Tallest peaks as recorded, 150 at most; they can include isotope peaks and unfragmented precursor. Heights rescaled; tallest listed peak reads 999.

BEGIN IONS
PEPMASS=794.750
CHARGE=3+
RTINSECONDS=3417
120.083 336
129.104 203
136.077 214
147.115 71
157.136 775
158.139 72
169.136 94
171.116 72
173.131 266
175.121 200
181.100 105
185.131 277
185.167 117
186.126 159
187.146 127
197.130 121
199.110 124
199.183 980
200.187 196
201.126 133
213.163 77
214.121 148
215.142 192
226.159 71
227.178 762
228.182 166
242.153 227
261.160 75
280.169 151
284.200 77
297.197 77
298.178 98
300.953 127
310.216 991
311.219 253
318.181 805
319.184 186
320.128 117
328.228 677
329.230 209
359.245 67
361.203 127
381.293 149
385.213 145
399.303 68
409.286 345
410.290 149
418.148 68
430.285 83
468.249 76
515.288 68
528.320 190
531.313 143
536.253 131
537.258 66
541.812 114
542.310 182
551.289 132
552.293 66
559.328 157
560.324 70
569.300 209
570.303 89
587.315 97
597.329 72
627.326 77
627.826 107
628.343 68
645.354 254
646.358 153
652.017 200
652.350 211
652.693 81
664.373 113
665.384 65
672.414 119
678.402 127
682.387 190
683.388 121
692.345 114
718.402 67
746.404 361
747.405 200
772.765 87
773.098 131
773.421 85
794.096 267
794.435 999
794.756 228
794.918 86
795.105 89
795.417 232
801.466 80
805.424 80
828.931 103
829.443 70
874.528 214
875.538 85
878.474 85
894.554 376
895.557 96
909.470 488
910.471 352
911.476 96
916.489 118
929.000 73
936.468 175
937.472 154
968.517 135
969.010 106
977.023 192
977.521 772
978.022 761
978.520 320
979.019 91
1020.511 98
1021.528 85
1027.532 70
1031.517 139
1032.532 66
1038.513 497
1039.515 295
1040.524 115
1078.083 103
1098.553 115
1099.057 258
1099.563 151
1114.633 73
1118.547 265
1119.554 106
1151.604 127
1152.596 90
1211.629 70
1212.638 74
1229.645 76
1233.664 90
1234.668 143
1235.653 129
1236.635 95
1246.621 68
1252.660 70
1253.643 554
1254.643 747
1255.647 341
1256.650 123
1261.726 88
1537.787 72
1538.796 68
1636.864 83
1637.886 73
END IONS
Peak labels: 120.08 Imm-F, 171.12 b2, 175.12 y1, 280.17 y5²⁺, 284.20 b3, 359.25 y3, 430.29 y4, 559.33 y5, 597.33 b12²⁺, 672.41 y6, 678.40 b7, 801.47 y7, 874.53 b9, 875.54 b9 iso1, 916.49 y8, 1031.52 y9, 1118.55 y10, 1119.55 y10 iso1, 1246.62 y12
Proposed sequence: LGIHVASPVFDGASDDEIEAALR
Match probability: 90%
Not ruled out: none
Mods: none
Matched intensity: 9%
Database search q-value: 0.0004
Precursor neutral mass: 2381.228 Da
Residues whose order the peaks leave open: L1-G2, H4-S7, P8-V9, F10-D11, A21-L22

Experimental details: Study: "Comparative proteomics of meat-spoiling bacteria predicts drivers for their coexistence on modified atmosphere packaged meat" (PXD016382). Recorded for this sample: material: bacterial cells; medium: meat simulation medium; time: exponential growth phase. Proteolysis was carried out with trypsin. Tandem mass spectra were obtained on Q Exactive HF-X by means of HCD fragmentation.